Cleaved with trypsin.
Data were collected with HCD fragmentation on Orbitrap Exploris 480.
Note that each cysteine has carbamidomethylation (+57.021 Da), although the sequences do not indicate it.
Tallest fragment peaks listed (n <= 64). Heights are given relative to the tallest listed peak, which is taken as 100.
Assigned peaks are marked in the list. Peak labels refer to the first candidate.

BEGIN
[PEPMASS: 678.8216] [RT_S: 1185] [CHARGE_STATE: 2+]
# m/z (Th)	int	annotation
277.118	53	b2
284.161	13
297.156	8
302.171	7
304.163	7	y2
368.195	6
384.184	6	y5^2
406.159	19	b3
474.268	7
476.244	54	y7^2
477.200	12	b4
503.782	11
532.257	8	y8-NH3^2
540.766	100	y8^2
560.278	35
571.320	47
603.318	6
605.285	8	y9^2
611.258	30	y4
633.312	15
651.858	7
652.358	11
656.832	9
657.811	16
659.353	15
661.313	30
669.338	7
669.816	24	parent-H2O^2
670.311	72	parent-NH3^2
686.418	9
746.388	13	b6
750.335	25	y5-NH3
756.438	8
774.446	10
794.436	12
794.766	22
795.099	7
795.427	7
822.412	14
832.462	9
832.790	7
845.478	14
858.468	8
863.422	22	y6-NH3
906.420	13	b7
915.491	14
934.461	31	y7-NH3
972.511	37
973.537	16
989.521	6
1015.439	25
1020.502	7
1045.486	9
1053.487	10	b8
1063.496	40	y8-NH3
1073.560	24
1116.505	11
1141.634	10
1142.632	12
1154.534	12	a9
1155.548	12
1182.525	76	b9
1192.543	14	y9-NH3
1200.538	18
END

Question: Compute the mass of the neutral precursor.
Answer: Computed: 1355.629 Da. Method: (m/z − 1.00728) × 2.

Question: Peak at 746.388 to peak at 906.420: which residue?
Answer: The difference is 160.032, which corresponds to cysteine (C) with carbamidomethylation, residue mass 160.031.

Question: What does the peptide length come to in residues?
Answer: Its length is 10 residues.

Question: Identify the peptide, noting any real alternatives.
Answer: FEEALRCFER
Chance of being right: 0.99
Likely also present: GNLTGGGDLVIEGR/2 at m/z 679.36, with y4 (474.268) | y6 (686.418) | y8 (858.468) | y9 (915.491) | y10 (972.511) | y11 (1073.560)